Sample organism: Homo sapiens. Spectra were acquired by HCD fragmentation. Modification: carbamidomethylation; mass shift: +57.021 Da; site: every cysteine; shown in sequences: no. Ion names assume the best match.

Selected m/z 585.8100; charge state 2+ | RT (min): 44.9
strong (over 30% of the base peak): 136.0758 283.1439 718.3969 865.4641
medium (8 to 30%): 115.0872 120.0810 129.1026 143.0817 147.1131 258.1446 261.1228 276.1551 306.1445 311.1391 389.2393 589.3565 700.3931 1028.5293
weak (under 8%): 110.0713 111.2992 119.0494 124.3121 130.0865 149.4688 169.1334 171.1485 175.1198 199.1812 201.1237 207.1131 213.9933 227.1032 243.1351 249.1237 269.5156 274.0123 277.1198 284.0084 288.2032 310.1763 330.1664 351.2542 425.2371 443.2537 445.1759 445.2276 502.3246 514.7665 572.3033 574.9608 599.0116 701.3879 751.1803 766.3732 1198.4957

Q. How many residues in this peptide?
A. 10 amino acid residues.

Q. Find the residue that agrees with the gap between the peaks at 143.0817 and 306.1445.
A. A gap of 163.0628 fits tyrosine (Y), residue mass 163.0633.

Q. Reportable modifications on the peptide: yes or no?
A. None.

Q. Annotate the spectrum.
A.
a2	115.0872
immonium F	120.0810
y1-H2O	129.1026
y1-NH3	130.0865
immonium Y	136.0758
b2	143.0817
y1	147.1131
int(SL)	201.1237
int(LE)	243.1351
int(FE-CO)	249.1237
y2-H2O	258.1446
y2	276.1551
int(FE)	277.1198
int(YF-CO)	283.1439
b3	306.1445
int(YF)	311.1391
int(ESL)	330.1664
y3	389.2393
y4	502.3246
y8++	514.7665
y5	589.3565
y6-H2O	700.3931
y6	718.3969
y7	865.4641
y8	1028.5293

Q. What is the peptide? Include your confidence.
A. AAYFESLLEK - good

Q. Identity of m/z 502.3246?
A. The ion y4 gives the peak at m/z 502.3246; it corresponds to the last 4 residues (LLEK), charge 1+.

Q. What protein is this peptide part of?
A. Sperm surface protein Sp17 (SPA17, Q15506), residues 40 to 49.